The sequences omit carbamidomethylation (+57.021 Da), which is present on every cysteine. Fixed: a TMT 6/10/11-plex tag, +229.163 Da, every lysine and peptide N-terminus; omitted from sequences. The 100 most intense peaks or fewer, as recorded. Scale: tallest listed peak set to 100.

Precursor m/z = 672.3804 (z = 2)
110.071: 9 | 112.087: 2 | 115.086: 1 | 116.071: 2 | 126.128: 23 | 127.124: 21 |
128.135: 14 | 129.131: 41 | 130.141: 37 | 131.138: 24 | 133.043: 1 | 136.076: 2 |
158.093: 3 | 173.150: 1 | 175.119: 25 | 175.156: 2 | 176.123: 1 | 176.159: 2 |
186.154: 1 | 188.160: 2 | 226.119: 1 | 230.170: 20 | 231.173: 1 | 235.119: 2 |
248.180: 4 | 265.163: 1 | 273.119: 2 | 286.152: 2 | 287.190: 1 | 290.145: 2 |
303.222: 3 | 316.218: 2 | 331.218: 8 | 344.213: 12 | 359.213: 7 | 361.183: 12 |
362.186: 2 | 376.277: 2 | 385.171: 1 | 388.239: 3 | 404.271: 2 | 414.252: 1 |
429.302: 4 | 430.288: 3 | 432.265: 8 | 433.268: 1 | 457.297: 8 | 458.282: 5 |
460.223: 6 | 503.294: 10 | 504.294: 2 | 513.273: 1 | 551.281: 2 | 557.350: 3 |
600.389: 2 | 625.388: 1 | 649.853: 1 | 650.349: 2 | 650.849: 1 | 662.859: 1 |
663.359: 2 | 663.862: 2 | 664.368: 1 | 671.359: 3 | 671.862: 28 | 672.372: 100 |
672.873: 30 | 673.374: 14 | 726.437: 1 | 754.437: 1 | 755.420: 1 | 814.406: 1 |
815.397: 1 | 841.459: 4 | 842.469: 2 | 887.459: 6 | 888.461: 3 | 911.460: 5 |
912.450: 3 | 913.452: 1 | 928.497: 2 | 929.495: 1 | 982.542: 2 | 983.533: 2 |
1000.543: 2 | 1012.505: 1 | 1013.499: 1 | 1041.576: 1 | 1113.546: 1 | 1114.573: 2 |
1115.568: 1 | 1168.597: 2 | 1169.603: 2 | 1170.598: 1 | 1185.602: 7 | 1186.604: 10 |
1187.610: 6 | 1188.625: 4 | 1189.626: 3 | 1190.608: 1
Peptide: NLPATDSIQR (confidence 0.99)
Molecular formula: C54[13C]4H99N16[15N]O19; Precursor mass error: +4.1 ppm; Cleavages seen: 8 of 9; Protein: Extracellular matrix protein 1 (ECM1, A0ABI0P3X9); Residues: 358-367; Precursor neutral mass: 1342.746 Da
Marked peaks: 175.119 (y1), 503.294 (y4), 887.459 (y8), 1000.543 (y9), 344.213 (b1), 457.297 (b2), 625.388 (b4), 726.437 (b5), 841.459 (b6), 928.497 (b7), 1041.576 (b8), 158.093 (y1-NH3), 286.152 (y2-NH3), 911.460 (b7-NH3), 316.218 (a1), 429.302 (a2), 663.862 (precursor-NH3²⁺), 385.171 (PATD internal), 112.087 (immonium R-NH3), 230.170 (tag ion), 126.128 (tag reporter), 127.124 (tag reporter), 128.135 (tag reporter), 129.131 (tag reporter), 130.141 (tag reporter), 131.138 (tag reporter), 176.123 (y1 M+1), 231.173 (tag ion M+1), 504.294 (y4 M+1), 664.368 (precursor-NH3²⁺ M+1), 842.469 (b6 M+1), 888.461 (y8 M+1), 929.495 (b7 M+1)

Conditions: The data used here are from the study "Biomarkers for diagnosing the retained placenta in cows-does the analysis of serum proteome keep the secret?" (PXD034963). Species: Bos taurus. Recorded for this sample: material: serum; time: 12-24 h after calving; mixed groups: retained placenta and physiologic puerperium samples plus pooled internal standard. Proteins were subjected to digestion with trypsin. MS used: Q Exactive.